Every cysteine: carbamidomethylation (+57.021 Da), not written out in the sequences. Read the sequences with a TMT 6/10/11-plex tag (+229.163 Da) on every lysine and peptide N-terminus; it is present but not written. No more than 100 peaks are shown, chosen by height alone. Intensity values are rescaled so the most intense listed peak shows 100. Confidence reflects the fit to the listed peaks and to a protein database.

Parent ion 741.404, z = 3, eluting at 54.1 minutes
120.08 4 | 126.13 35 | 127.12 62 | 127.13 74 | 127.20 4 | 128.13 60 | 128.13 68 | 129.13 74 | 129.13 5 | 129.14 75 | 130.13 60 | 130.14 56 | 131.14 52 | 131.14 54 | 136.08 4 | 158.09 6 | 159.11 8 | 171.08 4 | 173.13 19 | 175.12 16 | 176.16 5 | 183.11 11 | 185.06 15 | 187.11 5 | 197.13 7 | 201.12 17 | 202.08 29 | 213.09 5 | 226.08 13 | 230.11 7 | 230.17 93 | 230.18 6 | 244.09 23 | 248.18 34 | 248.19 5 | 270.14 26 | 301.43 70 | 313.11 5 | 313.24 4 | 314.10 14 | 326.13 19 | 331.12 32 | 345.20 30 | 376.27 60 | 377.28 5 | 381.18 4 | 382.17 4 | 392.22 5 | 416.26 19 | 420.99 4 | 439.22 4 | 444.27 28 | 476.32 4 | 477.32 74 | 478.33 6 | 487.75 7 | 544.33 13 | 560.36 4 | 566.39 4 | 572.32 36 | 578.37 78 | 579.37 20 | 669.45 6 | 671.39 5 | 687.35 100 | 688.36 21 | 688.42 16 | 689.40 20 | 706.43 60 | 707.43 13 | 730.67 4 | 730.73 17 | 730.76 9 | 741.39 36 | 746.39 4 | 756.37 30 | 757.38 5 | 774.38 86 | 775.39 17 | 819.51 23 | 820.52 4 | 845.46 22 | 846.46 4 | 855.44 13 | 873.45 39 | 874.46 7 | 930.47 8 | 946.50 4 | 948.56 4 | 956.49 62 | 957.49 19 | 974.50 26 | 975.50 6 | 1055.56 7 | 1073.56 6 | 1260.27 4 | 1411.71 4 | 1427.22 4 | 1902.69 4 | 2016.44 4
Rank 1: DVQDSVTVSNEIQTTK
Confidence: 0.99
Calculated mass: 2221.1844 Da; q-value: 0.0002; From protein: F-actin-capping protein subunit alpha (Capza1, Q3UJV2); Organism: Mus musculus; Observed mass: 2221.190 Da
Fragment assignments: reporter ion = 126.13, reporter ion = 127.12, reporter ion = 127.13, reporter ion = 128.13, reporter ion = 128.13, reporter ion = 129.13, reporter ion = 129.13, reporter ion = 129.14, reporter ion = 130.13, reporter ion = 130.14, reporter ion = 131.14, reporter ion = 131.14, int. SV-CO = 159.11, int. VT-CO = 173.13, int. VT-H2O = 183.11, int. SV = 187.11, int. VT = 201.12, int. SN = 202.08, int. QT = 230.11, intact tag = 230.17, int. QD = 244.09, int. QDS-H2O = 313.11, int. QDS = 331.12, b1 = 345.20, y1 = 376.27, y1 iso1 = 377.28, b2 = 444.27, y2 = 477.32, y2 iso1 = 478.33, a3 = 544.33, y3-H2O = 560.36, b3 = 572.32, y3 = 578.37, y3 iso1 = 579.37, b4 = 687.35, b4 iso1 = 688.36, y4-H2O = 688.42, y4-NH3 = 689.40, y4 = 706.43, y4 iso1 = 707.43, a5 = 746.39, b5-H2O = 756.37, b5-H2O iso1 = 757.38, b5 = 774.38, b5 iso1 = 775.39, y5 = 819.51, y5 iso1 = 820.52, a6 = 845.46, a6 iso1 = 846.46, b6-H2O = 855.44, b6 = 873.45, b6 iso1 = 874.46, a7 = 946.50, y6 = 948.56, b7-H2O = 956.49, b7-H2O iso1 = 957.49, b7 = 974.50, b7 iso1 = 975.50, b8-H2O = 1055.56, b8 = 1073.56

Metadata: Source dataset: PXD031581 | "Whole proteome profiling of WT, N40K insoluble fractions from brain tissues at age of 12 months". The origin of the sample is Mus musculus. Experimental condition: run type: fraction series; material: hippocampus; time: 12 months of age; extract: RIPA-insoluble fraction (8 M urea, 2% SDS); tmt mix: wild type and N40K transgenic; fraction: 28. The proteins had been digested by trypsin. Precursors were fragmented using HCD; instrument: Q Exactive HF.